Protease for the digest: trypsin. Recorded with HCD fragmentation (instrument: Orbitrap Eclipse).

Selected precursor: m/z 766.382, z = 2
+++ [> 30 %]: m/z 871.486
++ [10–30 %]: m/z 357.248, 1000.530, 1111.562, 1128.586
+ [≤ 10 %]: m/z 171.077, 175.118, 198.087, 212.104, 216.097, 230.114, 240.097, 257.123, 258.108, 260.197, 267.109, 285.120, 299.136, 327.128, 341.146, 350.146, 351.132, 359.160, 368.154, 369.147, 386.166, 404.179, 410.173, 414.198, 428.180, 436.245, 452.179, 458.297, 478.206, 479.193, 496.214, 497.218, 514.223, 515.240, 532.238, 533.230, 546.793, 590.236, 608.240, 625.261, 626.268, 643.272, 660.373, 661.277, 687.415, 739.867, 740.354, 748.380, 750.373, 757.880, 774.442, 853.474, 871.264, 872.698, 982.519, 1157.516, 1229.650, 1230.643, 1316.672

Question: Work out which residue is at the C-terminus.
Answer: Lysine [K].

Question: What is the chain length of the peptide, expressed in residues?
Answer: The peptide has 15 residues.

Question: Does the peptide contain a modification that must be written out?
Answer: No modification to report.

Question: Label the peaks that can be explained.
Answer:
198.087 → b3-H2O
212.104 → TQ-H2O internal
216.097 → b3
230.114 → TQ internal
240.097 → QE-H2O internal
258.108 → QE internal
260.197 → y2
285.120 → b4-H2O
357.248 → y3
386.166 → b5-H2O
404.179 → b5
414.198 → PSTQ internal
436.245 → y8(2+)
458.297 → y4
514.223 → b6-H2O
532.238 → b6
643.272 → b7-H2O
661.277 → b7
757.880 → prec-NH3(2+)
774.442 → y7
853.474 → y8-H2O
871.486 → y8
982.519 → y9-H2O
1000.530 → y9
1111.562 → y10-NH3
1128.586 → y10
1157.516 → b12-H2O
1229.650 → y11
1230.643 → y11 isotope
1316.672 → y12

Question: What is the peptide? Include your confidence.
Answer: AGSSTQEPSTQTPLK
Confidence: 99%

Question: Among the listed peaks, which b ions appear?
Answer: b3, b5, b6 and b7.

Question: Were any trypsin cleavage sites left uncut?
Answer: Zero.

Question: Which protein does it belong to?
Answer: C-Jun-amino-terminal kinase-interacting protein 4 (Spag9, A0A9J7G9G2), residues 1266 to 1280; it is shared, with other genes numbering 2.